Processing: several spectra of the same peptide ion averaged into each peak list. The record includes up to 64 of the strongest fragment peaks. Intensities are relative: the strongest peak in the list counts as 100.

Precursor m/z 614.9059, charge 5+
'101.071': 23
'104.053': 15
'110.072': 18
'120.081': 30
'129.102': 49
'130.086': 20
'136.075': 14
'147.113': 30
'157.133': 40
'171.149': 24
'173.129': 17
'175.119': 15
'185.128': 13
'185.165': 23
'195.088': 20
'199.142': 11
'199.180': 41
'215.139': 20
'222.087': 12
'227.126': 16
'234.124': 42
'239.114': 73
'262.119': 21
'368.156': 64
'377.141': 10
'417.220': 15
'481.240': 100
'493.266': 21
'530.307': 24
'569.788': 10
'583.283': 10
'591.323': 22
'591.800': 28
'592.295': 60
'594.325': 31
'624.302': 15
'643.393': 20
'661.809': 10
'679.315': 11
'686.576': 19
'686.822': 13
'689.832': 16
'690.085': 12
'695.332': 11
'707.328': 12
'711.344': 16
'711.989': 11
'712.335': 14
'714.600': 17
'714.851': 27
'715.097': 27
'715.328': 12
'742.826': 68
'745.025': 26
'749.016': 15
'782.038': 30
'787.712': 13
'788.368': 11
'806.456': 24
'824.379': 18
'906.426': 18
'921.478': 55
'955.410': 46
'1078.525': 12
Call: THEILQDDKKC(+57.02)ELIVVIDC(+57.02)HMTSSAK [0.90]
Elemental formula: C129H216N36O44S3 | Monoisotopic mass: 3069.4933 Da | Matched intensity: 29% | Source protein: Dimethyl sulfoxide reductase DmsA (dmsA, P18775) | Residues: 496-521 | Organism: Escherichia coli
Explained peaks: 101.071 Q immonium, 104.053 M immonium, 110.072 H immonium, 129.102 y1-18, 130.086 y1-17, 147.113 y1, 239.114 b2, 368.156 b3, 481.240 b4, 493.266 y5, 594.325 b5, 624.302 y6

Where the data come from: The sample derives from Escherichia coli. Precursor fragmentation: HCD.